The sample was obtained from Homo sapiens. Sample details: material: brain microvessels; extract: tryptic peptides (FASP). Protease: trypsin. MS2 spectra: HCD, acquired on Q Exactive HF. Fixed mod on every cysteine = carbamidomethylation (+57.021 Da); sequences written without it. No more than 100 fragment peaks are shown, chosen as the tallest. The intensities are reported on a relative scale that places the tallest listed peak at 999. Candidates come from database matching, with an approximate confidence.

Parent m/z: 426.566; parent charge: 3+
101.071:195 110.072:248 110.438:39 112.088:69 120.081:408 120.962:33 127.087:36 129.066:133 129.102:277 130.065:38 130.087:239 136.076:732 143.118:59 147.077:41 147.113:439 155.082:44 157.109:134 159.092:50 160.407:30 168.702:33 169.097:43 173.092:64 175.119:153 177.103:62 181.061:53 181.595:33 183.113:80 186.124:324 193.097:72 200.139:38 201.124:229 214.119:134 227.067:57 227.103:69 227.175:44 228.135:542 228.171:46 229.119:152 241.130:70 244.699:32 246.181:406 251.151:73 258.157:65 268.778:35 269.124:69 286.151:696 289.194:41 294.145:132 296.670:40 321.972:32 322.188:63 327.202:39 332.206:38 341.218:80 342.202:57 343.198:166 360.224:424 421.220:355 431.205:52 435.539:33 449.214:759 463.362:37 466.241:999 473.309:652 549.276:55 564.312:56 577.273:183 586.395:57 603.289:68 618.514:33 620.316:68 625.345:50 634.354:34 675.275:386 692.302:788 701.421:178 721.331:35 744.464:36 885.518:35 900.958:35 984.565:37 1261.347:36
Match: REYQDLLNVK - 99%
Modified residues: none; Molecular formula: C56H92N16O18; Calculated mass: 1276.6776 Da; Bond coverage: 8 of 9; Termini: one end was not made by the enzyme; Order taken from the database: R1-E2
Interpreted peaks: b5 at 692.302, b3 at 449.214, immonium Y at 136.076, b2 at 286.151, y4 at 473.309, LN internal at 228.135, y1 at 147.113, y3 at 360.224, y2 at 246.181, b5-NH3 at 675.275, a3 at 421.220, NV-CO internal at 186.124, y1-H2O at 129.102, y1-NH3 at 130.087, DL-CO internal at 201.124, immonium Q at 101.071, b4 at 577.273, y6 at 701.421, y3-NH3 at 343.198, DL internal at 229.119, NV internal at 214.119, LLN internal at 341.218, immonium R-NH3 at 112.088, b2-NH3 at 269.124, a2 at 258.157, DLL internal at 342.202, y5 at 586.395, a4 at 549.276, b3-H2O at 431.205, y2-H2O at 228.171, LL internal at 227.175, LNV internal at 327.202, LN-CO internal at 200.139